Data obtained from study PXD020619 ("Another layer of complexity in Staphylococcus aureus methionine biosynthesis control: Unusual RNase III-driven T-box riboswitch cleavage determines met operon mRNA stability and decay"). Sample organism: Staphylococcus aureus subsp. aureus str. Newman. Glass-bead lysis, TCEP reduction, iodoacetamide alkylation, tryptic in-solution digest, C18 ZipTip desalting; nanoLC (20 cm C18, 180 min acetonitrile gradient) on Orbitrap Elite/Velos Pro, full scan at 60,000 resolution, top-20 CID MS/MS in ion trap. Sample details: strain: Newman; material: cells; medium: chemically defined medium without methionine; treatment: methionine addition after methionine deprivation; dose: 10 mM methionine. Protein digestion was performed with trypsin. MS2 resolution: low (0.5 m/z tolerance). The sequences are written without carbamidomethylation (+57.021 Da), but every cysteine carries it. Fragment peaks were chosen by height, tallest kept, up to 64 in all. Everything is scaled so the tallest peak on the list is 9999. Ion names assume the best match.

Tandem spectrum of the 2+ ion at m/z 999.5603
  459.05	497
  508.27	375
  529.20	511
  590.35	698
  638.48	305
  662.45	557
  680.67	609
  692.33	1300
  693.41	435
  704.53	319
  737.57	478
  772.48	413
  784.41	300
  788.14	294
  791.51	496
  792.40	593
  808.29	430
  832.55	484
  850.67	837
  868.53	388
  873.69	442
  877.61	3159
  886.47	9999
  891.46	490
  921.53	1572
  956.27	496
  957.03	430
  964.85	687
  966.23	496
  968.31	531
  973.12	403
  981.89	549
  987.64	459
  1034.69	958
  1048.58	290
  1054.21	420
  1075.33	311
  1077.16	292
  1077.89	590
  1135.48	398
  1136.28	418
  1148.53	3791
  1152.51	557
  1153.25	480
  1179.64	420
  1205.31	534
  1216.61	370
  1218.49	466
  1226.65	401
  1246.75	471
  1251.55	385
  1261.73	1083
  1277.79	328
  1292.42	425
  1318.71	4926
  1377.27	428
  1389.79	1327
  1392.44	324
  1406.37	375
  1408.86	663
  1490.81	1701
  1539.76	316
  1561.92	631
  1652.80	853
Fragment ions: 590.35 (y6) | 792.40 (y8) | 921.53 (y9) | 1034.69 (y10) | 1148.53 (y11) | 1261.73 (y12) | 1318.71 (y13) | 1389.79 (y14) | 1490.81 (y15) | 1561.92 (y16) | 886.47 (y18++) | 508.27 (b5) | 680.67 (b7) | 737.57 (b8) | 850.67 (b9) | 964.85 (b10) | 1077.89 (b11) | 1277.79 (b13) | 1408.86 (b14) | 1539.76 (b15) | 1652.80 (b16) | 877.61 (y18-H2O++) | 662.45 (b7-H2O) | 832.55 (b9-H2O)
Top candidate: LLPIATAGINIEAMMIGAAK
P(correct): 99%
Calculated monoisotopic mass: 1997.1053 Da | Precursor error: +0.4 ppm | Intensity explained: 68% | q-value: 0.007 | From protein: Glucose-6-phosphate isomerase (pgi, A6QFH3) | Location: 211-230